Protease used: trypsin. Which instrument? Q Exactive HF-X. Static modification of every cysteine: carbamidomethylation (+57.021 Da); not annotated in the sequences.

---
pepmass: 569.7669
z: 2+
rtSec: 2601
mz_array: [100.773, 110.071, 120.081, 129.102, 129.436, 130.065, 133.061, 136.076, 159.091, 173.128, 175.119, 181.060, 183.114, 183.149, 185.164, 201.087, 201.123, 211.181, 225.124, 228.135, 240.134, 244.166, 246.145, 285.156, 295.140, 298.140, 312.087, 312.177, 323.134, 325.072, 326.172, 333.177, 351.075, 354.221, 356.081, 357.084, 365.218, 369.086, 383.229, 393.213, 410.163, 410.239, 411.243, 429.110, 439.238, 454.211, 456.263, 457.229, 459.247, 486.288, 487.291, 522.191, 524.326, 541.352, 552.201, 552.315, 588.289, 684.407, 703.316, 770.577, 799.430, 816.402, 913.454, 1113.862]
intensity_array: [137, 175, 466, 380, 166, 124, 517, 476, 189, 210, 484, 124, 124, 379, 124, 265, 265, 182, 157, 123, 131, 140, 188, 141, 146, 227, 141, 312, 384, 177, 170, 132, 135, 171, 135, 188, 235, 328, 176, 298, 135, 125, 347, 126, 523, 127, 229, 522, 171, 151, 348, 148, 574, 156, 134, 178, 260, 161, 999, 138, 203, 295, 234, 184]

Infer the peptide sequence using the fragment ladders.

In neutral form, the 2+ precursor at m/z 569.7669 has a mass of 1137.519 Da.

Start at 19.018 (water plus a proton) and follow the y series from the C-terminus:
y1 175.119: +156.101 = R
y2 312.177: +137.058 = H
y3 459.247: +147.070 = F
y4 588.289: +129.042 = E
y5 703.316: +115.027 = D
y6 816.402: +113.086 = L/I
y7 913.454: +97.052 = P
Delta (MH+ - last y): 225.07 = a stretch that the mass alone does not identify

Result: [225.07 Da]PLDEFHR, incomplete where a mass is shown. Each L may be isoleucine.

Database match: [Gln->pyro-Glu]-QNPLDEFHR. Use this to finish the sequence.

225.07: [Gln->pyro-Glu]-QN, 225.075 by calculation
The whole peptide comes to 1137.520 Da, against 1137.519 measured.

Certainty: 0.99
Peaks accounted for:
  110.071 imm. H
  120.081 imm. F
  175.119 y1
  295.140 a3
  312.177 y2
  323.134 b3
  326.172 internal PLD
  457.229 y7²⁺
  459.247 y3
  588.289 y4
  703.316 y5
  816.402 y6
  913.454 y7